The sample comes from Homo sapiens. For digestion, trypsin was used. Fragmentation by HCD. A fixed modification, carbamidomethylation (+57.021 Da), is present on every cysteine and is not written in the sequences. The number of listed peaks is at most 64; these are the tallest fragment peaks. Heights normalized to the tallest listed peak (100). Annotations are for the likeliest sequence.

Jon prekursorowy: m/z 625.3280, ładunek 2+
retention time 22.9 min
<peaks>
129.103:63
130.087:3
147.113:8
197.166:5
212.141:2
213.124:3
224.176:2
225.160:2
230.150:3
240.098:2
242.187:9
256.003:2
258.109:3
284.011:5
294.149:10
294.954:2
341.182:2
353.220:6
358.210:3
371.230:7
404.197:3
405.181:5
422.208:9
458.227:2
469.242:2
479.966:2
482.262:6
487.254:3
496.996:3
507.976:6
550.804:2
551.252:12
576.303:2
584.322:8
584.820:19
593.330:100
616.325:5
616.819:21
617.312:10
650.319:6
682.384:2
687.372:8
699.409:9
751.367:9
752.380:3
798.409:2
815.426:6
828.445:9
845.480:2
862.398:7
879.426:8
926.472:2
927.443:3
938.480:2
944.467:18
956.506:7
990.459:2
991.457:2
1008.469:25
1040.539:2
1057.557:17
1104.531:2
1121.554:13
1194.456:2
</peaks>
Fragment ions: 147.113 = y1, 294.149 = y2, 422.208 = y3, 551.252 = y4, 650.319 = y5, 751.367 = y6, 879.426 = y7, 1008.469 = y8, 1121.554 = y9, 242.187 = b2, 371.230 = b3, 699.409 = b6, 828.445 = b7, 956.506 = b8, 129.103 = y1-H2O, 130.087 = y1-NH3, 230.150 = y2-CH4SO, 358.210 = y3-CH4SO, 404.197 = y3-H2O, 405.181 = y3-NH3, 487.254 = y4-CH4SO, 687.372 = y6-CH4SO, 815.426 = y7-CH4SO, 862.398 = y7-NH3, 944.467 = y8-CH4SO, 990.459 = y8-H2O, 1057.557 = y9-CH4SO, 1104.531 = y9-NH3, 224.176 = b2-H2O, 225.160 = b2-NH3, 353.220 = b3-H2O, 482.262 = b4-NH3, 682.384 = b6-NH3, 593.330 = parent-CH4SO++, 616.325 = parent-H2O++, 616.819 = parent-NH3++, 458.227 = internal-EQTV, 991.457 = y8-H2O 13C
Peptide matches:
1) KLEQTVEQM(+15.99)K (confidence 99%)
Modifications: oxidation on M9
Theoretical neutral mass: 1248.6384 Da
Explained intensity: 81%
From protein: Calcium-binding and coiled-coil domain-containing protein 2 (CALCOCO2, Q13137)
Taxon: Homo sapiens
Observed mass: 1248.641 Da